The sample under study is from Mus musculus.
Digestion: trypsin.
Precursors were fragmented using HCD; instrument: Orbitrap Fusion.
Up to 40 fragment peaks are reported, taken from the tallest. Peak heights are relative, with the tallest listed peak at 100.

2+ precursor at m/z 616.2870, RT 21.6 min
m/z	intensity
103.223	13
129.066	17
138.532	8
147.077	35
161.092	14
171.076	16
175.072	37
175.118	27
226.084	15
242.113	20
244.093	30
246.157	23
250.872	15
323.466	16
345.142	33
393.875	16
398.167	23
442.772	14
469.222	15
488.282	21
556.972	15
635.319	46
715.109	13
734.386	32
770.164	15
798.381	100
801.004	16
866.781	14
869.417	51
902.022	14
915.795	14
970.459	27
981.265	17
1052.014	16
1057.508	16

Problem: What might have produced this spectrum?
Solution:
1. SSSTAYM[+15.9949]ELAR (prob. 0.99)

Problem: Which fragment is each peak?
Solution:
a2 147.077
b2 175.072
y1 175.118
b3-H2O 244.093
y2 246.157
b4-H2O 345.142
y4 488.282
y5 635.319
y6-CH4SO 734.386
y6 798.381
y7 869.417
y8 970.459
y9 1057.508

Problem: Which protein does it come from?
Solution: Immunoglobulin heavy variable V1-67 (Ighv1-67, A0A0G2JFN9), residues 94 to 104 (other genes whose proteins hold it: 10).

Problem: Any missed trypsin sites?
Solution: Zero.

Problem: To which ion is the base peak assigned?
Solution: The ion observed at m/z 798.381 is y6. It represents the last 6 residues (YMELAR), charge 1+.

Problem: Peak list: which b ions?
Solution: b2.